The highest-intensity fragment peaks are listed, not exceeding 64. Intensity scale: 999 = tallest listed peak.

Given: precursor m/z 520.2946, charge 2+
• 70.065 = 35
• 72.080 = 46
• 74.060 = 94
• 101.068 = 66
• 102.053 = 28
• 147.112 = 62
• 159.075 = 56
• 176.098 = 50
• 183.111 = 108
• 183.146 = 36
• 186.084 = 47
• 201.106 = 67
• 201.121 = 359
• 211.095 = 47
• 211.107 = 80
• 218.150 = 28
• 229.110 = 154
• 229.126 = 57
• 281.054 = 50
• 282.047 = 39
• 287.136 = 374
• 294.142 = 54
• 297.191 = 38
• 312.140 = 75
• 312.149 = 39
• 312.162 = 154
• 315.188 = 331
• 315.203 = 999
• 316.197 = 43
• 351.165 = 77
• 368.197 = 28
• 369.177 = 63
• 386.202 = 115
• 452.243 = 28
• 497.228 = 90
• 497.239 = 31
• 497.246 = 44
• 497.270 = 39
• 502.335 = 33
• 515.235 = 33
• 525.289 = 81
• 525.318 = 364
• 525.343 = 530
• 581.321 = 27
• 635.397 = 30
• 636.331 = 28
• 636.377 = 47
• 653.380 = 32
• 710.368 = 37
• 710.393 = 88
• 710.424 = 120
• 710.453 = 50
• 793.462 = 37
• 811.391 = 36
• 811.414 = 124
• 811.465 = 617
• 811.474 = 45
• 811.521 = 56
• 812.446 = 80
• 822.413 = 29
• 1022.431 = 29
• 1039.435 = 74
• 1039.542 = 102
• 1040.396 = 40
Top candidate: EVTGQPIPAK (secure, 99%)
Calculated monoisotopic mass: 1038.5710 Da
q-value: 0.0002
Source protein: UDP-glucose 4-epimerase (Lreu_0339, A5VID5)
Species: Limosilactobacillus reuteri
Measured neutral mass: 1038.575 Da
Matched peaks:
ion	m/z
P immonium	70.07
V immonium	72.08
T immonium	74.06
Q immonium	101.07
a1	102.05
y1	147.11
int. TG	159.08
int. GQ	186.08
a2	201.12
b2-H2O	211.11
y2	218.15
b2	229.13
int. TGQ	287.14
y3-H2O	297.19
b3-H2O	312.15
y3	315.20
b4-H2O	369.18
int. VTGQ	386.20
b5-H2O	497.24
b5	515.24
y5	525.34
y6-NH3	636.38
y6	653.38
y7	710.42
y8-H2O	793.46
y8	811.47
b8	822.41

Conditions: The study characterizes membrane vesicles shed by Lactobacillus species and compares the protein content of purified vesicles with that of the producing cell pellets. Vesicles and pellets were harvested at 60 h from anaerobic MRS cultures in biological triplicate and analysed by shotgun proteomics. Recorded for this sample: organism: Lactobacillus reuteri; strain: ATCC 23272; material: cell pellet; time: 60 h growth; medium: MRS broth, anaerobic. For digestion, trypsin was used. Instrument: TripleTOF 5600.